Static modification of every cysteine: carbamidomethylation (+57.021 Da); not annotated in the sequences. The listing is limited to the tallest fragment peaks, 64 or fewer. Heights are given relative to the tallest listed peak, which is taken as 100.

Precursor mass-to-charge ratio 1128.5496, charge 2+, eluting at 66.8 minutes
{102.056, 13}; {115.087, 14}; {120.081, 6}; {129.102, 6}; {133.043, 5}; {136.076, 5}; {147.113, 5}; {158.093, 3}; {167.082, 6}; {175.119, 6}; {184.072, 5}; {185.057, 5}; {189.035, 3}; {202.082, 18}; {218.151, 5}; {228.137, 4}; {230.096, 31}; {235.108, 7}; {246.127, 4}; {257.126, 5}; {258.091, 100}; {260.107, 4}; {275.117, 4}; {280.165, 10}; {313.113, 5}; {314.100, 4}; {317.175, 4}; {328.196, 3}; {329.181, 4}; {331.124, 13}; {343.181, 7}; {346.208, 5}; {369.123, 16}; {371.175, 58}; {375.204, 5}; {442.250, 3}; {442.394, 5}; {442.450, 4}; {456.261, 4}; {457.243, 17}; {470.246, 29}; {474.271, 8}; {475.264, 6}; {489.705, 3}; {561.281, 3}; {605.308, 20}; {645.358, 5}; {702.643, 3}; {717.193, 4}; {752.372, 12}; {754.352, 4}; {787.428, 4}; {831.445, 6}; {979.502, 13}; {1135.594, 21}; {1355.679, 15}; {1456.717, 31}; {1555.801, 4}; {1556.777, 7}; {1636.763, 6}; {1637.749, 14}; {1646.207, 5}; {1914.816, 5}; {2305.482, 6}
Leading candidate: NSEPCIVTGYGVNLFMQQAK (confident)
Modifications: only the fixed ones; Formula: C98H154N26O31S2; Precursor mass error: +5.8 ppm; Matched intensity: 51%; Backbone bonds with an ion: 13 of 19; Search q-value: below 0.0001; Precursor neutral mass: 2255.085 Da
Peak assignments: 102.056 -> imm(E) | 120.081 -> imm(F) | 129.102 -> y1-H2O | 133.043 -> imm(C(cam)) | 136.076 -> imm(Y) | 147.113 -> y1 | 184.072 -> b2-H2O | 185.057 -> b2-NH3 | 202.082 -> b2 | 218.151 -> y2 | 313.113 -> b3-H2O | 314.100 -> b3-NH3 | 328.196 -> y3-H2O | 329.181 -> y3-NH3 | 331.124 -> b3 | 346.208 -> y3 | 371.175 -> int(PCI) | 375.204 -> int(NLF) | 457.243 -> y4-NH3 | 470.246 -> int(PCIV) | 474.271 -> y4 | 605.308 -> y5 | 752.372 -> y6 | 979.502 -> y8 | 1135.594 -> y10 | 1355.679 -> y12 | 1456.717 -> y13 | 1555.801 -> y14

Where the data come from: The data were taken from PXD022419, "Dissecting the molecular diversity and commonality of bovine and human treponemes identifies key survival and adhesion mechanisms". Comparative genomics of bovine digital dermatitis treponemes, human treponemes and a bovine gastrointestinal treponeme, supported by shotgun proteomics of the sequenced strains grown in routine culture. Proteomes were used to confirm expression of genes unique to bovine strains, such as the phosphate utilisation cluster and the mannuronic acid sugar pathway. Experimental condition: material: cell pellet. The digesting enzyme was trypsin. These spectra were measured on Q Exactive.